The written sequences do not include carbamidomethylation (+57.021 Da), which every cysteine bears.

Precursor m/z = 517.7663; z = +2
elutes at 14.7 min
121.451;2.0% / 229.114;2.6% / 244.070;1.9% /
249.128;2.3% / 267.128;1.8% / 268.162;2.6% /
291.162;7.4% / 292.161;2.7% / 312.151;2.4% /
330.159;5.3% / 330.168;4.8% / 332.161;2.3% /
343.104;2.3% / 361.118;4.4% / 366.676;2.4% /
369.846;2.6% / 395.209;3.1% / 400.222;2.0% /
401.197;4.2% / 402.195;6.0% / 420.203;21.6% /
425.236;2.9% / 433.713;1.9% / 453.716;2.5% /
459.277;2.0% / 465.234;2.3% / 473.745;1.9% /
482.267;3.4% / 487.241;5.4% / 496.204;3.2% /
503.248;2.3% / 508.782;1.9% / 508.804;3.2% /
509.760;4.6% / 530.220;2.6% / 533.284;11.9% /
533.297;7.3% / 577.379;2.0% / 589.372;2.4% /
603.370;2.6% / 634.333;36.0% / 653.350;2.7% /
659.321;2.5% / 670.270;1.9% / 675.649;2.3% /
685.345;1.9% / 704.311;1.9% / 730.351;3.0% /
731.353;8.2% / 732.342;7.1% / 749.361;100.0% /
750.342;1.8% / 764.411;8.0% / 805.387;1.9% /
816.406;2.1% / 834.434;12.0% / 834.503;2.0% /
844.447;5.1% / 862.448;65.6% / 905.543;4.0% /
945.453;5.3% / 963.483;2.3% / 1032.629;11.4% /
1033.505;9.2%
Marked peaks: 749.361: y7, 862.448: y8, 634.333: y6, 420.203: y4, 731.353: y7-H2O, 291.162: y3, 533.297: y5, 732.342: y7-NH3, 402.195: y4-H2O, 844.447: y8-H2O, 401.197: b4, 268.162: b3-H2O, 229.114: internal LD, 366.676: y7-NH3++, 963.483: y9, 473.745: y9-NH3++
Candidate: ATLDTIESGK
Estimated confidence: 0.99
Other possibilities: n/a
PTMs: none
Theoretical neutral mass: 1033.5292 Da
Precursor mass error: -10.7 ppm
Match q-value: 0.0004
Order not shown by the fragments: S8-K10

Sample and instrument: Cleavage enzyme: trypsin.